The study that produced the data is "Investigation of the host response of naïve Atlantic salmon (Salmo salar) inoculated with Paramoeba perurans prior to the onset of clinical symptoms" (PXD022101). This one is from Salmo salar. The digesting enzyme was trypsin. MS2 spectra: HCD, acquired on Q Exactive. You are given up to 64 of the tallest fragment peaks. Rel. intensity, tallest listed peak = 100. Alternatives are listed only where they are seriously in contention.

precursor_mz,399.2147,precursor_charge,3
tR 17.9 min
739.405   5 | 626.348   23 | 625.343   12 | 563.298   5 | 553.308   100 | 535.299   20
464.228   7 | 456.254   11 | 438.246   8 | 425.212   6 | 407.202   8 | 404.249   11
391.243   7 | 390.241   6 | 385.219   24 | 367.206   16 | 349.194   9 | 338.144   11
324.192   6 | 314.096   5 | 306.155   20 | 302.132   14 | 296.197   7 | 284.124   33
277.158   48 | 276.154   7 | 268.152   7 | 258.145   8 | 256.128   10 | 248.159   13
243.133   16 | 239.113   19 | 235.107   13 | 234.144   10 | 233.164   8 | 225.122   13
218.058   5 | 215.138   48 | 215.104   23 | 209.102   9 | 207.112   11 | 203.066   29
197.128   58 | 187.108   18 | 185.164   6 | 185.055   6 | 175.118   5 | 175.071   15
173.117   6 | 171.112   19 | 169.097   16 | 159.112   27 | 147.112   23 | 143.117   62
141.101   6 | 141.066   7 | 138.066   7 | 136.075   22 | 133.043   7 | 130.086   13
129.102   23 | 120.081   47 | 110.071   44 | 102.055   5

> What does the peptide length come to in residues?
11 residues long.

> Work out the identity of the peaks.
147.112 (y1 +K), 248.159 (y2 +T), 385.219 (y3 +H), 456.254 (y4 +A), 553.308 (y5 +P), 277.158 (y5(2+)), 739.405 (y7 +SV), 243.133 (b2 +EL), 129.102 (y1-18), 130.086 (y1-17), 367.206 (y3-18), 438.246 (y4-18), 535.299 (y5-18), 268.152 (y5-18(2+)), 225.122 (b2-18), 324.192 (b3-18), 102.055 (a1), 215.138 (a2), 284.124 (int. VDS-18), 302.132 (int. VDS), 306.155 (int. PAH), 407.202 (int. PAHT), 110.071 (imm. H)

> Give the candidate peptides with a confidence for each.
ELVDSVPAHTK
Est. probability: 99%

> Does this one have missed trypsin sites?
Count: 0.

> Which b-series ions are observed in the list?
b2.